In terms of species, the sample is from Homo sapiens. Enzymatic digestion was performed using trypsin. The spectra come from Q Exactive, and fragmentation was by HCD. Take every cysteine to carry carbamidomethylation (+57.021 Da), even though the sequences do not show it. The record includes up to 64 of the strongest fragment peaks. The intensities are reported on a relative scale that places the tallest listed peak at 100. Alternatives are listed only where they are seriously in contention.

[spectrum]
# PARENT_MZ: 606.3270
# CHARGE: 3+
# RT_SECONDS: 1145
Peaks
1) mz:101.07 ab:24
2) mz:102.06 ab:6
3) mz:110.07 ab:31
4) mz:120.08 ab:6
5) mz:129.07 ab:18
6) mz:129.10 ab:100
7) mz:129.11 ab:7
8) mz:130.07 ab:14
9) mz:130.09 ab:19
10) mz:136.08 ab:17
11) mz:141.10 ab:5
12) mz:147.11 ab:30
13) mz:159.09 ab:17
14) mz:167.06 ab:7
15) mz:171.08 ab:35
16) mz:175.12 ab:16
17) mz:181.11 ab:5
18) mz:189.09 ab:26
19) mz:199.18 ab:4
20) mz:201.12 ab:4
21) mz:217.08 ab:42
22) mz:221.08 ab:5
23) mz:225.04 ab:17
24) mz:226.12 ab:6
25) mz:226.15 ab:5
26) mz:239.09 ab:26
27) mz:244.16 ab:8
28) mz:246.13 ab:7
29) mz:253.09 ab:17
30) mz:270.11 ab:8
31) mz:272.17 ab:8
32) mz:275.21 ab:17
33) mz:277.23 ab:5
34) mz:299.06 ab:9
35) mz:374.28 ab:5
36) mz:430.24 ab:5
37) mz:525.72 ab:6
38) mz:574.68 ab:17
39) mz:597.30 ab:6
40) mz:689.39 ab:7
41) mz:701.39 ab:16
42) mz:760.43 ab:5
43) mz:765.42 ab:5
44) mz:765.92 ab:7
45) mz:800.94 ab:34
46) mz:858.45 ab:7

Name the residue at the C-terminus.
Lysine, i.e. K.

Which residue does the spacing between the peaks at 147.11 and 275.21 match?
Gap of 128.10 observed, consistent with residue mass 128.09 for lysine (K).

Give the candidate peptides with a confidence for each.
TDAQSRPTSLAWEVKK
Estimated confidence: 0.99
Other possibilities: none

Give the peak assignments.
147.11 y1
275.21 y2
374.28 y3
689.39 y5
760.43 y6
701.39 y12^2+
765.42 y13^2+
800.94 y14^2+
858.45 y15^2+
217.08 b2
129.10 y1-18
130.09 y1-17
270.11 b3-18
189.09 a2
101.07 imm Q
102.06 imm E
129.11 imm R
159.09 imm W
765.92 y13^2+ 13C